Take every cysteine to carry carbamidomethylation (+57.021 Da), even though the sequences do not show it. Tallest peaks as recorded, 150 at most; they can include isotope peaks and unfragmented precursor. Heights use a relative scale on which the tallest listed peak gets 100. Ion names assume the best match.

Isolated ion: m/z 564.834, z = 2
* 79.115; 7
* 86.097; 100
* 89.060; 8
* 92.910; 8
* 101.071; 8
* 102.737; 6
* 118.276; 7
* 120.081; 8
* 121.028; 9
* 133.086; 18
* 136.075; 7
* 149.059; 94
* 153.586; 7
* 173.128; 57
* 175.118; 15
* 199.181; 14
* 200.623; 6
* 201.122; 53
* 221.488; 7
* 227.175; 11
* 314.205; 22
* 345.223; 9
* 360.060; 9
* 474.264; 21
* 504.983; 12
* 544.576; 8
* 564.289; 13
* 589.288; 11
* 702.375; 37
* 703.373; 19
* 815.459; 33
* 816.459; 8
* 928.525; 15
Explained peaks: [(175.118, "y1"), (345.223, "y3"), (474.264, "y4"), (589.288, "y5"), (702.375, "y6"), (815.459, "y7"), (201.122, "b2"), (314.205, "b3"), (173.128, "a2"), (199.181, "LI-CO internal"), (227.175, "LI internal"), (86.097, "Imm-L/I"), (703.373, "y6 iso1"), (816.459, "y7 iso1")]
Best candidate: SLILLDEIGR [0.99]
PTMs: none; Chemical formula: C50H89N13O16; Bonds covered: 7 of 9; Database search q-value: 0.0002; Protein match: DNA mismatch repair protein MutS (mutS, A0A0K2GIR2); Location: 708-717; Order not fixed by the main ion series: S1-L2, I8-G9

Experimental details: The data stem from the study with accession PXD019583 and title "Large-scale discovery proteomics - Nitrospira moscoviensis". The sample material stems from Nitrospira moscoviensis. Conditions of this sample: run type: fraction series; strain: M-1; genome: NZ_CP011801.1; material: cells; medium: NOB mineral salts medium with nitrite; setting: membrane bioreactor, steady state; extract: soluble protein fraction, high pH reversed-phase fractionated; fraction: high pH fraction 5. Enzyme used for proteolysis: trypsin. Tandem mass spectra were obtained on Q Exactive.